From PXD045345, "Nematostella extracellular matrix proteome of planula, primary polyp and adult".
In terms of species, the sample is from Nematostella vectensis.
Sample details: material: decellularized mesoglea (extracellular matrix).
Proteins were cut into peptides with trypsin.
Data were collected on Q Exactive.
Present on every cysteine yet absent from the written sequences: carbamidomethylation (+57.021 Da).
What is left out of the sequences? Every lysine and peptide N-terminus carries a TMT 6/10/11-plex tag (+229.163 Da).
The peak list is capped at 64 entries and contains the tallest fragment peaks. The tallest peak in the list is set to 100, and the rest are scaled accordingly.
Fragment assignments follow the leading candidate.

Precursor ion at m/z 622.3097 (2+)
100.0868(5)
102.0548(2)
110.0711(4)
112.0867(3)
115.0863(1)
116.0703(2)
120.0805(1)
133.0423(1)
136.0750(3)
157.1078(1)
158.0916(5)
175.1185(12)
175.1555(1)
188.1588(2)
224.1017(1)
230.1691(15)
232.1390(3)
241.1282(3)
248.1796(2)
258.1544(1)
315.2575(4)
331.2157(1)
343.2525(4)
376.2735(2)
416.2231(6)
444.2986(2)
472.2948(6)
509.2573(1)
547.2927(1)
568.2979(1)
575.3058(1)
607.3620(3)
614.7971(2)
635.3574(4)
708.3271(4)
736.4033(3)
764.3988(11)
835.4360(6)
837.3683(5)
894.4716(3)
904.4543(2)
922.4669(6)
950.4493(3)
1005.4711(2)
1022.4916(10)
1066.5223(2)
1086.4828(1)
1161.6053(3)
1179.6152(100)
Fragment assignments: [(175.12, "y1 +R"), (343.25, "b1 +L"), (472.29, "b2 +E"), (635.36, "b3 +Y"), (764.40, "b4 +E"), (835.44, "b5 +A"), (922.47, "b6 +S"), (157.11, "y1-H2O"), (158.09, "y1-NH3"), (258.15, "y2-CH4SO"), (416.22, "y4-CH4SO"), (708.33, "y6-CH4SO"), (837.37, "y7-CH4SO"), (904.45, "b6-H2O"), (315.26, "a1"), (444.30, "a2"), (607.36, "a3"), (736.40, "a4"), (894.47, "a6"), (102.05, "imm E"), (112.09, "imm R-NH3"), (136.08, "imm Y"), (230.17, "cleaved tag")]
Possible peptides: {"LEYEASM[Oxidation]R": "99%"}
Modified residues: oxidation on M7
Precursor error: -5.5 ppm
Bond coverage: 7 of 7
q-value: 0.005
Observed mass: 1242.605 Da
Residues whose order the peaks leave open: none